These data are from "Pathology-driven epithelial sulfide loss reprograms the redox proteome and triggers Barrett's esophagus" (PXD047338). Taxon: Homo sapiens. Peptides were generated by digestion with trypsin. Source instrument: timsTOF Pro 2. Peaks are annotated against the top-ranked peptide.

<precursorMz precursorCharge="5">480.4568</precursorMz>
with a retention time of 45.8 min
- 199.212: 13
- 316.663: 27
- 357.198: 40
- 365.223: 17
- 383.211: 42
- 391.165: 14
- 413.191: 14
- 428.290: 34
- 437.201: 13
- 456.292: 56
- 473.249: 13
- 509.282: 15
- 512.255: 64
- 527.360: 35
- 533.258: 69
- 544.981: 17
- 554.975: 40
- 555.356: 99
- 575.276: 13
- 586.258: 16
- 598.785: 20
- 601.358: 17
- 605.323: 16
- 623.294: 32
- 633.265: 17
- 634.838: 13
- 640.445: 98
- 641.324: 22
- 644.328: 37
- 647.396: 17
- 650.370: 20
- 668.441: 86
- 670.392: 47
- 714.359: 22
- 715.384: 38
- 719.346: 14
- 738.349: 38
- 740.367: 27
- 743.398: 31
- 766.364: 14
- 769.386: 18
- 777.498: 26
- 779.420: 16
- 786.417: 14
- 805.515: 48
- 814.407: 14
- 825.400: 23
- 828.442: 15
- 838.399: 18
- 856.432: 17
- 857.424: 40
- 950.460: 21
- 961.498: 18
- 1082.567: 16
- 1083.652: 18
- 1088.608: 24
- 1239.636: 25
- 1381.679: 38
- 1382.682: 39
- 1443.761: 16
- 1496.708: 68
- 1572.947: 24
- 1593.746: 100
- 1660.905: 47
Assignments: y_3 +AHR at 383.211, y_4 +E at 512.255, y_6 +PE at 738.349, y_7 +S at 825.400, y_7++ at 413.191, y_12 at 1381.679, y_13 +D at 1496.708, y_14 +P at 1593.746, b_4 at 456.292, b_5 +V at 555.356, b_6 +I at 668.441, b_7 +H at 805.515, b_15 at 1660.905, y_5-H2O at 623.294, b_13-NH3 at 1443.761, a_5 at 527.360, a_6 at 640.445, y_12 13C at 1382.682
Candidates, best first:
* RSIVVIHPDTGRELSPEEAHR	very strong
Precursor error: -1.5 ppm | Matched intensity: 48% | Backbone bonds with an ion: 10 of 20 | Protein: Periplakin (PPL, O60437) | Position in protein: 1656-1676 | Organism: Homo sapiens | Precursor neutral mass: 2397.248 Da